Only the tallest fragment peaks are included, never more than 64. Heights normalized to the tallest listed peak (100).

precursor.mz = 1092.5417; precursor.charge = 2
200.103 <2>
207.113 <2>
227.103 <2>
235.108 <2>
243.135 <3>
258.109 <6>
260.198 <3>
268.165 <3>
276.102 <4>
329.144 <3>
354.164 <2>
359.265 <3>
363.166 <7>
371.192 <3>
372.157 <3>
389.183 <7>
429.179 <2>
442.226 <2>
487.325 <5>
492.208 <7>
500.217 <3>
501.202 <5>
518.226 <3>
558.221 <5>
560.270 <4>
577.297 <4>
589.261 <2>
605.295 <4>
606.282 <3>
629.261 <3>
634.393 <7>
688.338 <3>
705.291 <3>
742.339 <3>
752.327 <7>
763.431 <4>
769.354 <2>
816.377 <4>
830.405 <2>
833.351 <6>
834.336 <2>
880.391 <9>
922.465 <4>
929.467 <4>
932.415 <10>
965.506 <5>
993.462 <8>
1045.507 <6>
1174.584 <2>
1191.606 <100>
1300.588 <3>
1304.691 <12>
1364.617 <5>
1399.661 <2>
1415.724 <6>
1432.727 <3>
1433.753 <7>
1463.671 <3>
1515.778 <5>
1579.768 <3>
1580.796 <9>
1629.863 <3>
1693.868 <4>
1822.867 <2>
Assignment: YAQELM[+15.9949]QIPEMAEFGAVLK
Assignment confidence: high
Mods: oxidation on M6
Precursor error: +2.1 ppm
Intensity explained: 70%
Bonds covered: 13 of 18
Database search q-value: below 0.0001
Precursor neutral mass: 2183.069 Da
Peaks accounted for: 200.103 [int. AQ], 207.113 [a2], 227.103 [int. PE], 235.108 [b2], 243.135 [int. EL], 258.109 [int. QE], 260.198 [y2], 276.102 [int. M[+15.9949]Q], 329.144 [int. AQE], 359.265 [y3], 363.166 [b3], 371.192 [int. QEL], 389.183 [int. LM[+15.9949]Q], 429.179 [int. PEMA], 442.226 [int. AQEL], 487.325 [y5], 492.208 [b4], 518.226 [int. QELM[+15.9949]], 558.221 [int. PEMAE], 577.297 [a5], 605.295 [b5], 634.393 [y6], 705.291 [int. PEMAEF], 752.327 [b6], 763.431 [y7], 880.391 [b7], 929.467 [b8-CH4SO], 965.506 [y9], 993.462 [b8], 1174.584 [y11-NH3], 1191.606 [y11], 1304.691 [y12], 1415.724 [y13-NH3], 1432.727 [y13], 1515.778 [y14-CH4SO], 1579.768 [y14]

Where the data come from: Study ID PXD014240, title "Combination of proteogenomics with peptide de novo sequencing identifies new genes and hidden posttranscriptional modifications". The origin of the sample is Sordaria macrospora. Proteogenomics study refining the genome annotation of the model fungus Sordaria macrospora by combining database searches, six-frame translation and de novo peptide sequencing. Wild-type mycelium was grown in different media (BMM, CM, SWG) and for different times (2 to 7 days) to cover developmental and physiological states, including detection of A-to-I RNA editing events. Experimental condition: strain: R19027 (wild type); genotype: wild type; genome: PRJNA391581; material: mycelium; time: 7 days; medium: BMM liquid medium; method: trypsin digestion, pH 8. Proteolysis was carried out with trypsin.